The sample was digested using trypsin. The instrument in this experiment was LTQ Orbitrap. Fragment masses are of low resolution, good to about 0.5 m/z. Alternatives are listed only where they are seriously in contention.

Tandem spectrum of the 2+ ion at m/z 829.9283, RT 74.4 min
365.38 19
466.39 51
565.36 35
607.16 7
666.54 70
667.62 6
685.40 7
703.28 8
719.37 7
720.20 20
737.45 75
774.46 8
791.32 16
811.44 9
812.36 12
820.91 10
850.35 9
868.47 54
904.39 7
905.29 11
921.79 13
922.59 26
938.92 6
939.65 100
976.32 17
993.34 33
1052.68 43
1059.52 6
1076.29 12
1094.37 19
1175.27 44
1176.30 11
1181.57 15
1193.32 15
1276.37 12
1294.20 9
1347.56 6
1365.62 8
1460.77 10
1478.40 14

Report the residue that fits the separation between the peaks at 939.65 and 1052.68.
The match is leucine or isoleucine (L/I): gap 113.03, residue mass 113.08.

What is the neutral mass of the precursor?
(m/z − 1.00728) × 2 = 1657.842 Da.

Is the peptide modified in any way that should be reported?
Yes, specifically a heavy SILAC label on R15.

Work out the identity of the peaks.
y3+ = 365.38, y4+ = 466.39, y5+ = 565.36, b5+ = 607.16, y6+ = 666.54, y6+ M+1 = 667.62, b6-NH3+ = 703.28, y7-H2O+ = 719.37, b6+ = 720.20, y7+ = 737.45, b7-NH3+ = 774.46, b7+ = 791.32, prec-H2O++ = 820.91, y8-H2O+ = 850.35, y8+ = 868.47, b8-H2O+ = 904.39, b8-NH3+ = 905.29, b8+ or y9-NH3+ = 922.59, y9+ = 939.65, b9-NH3+ = 976.32, b9+ = 993.34, y10+ = 1052.68, b10-H2O+ = 1076.29, b10+ = 1094.37, y11+ = 1181.57, b11+ = 1193.32, b12-H2O+ = 1276.37, b13-H2O+ = 1347.56, b13+ = 1365.62, b14-H2O+ = 1460.77

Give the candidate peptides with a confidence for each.
FSNEEIAMATVTALR[Label:13C(6)]
Confidence: 99%
Competing matches: none

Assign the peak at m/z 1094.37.
The signal at m/z 1094.37 is annotated b10+: the first 10 residues (FSNEEIAMAT), charge 1+.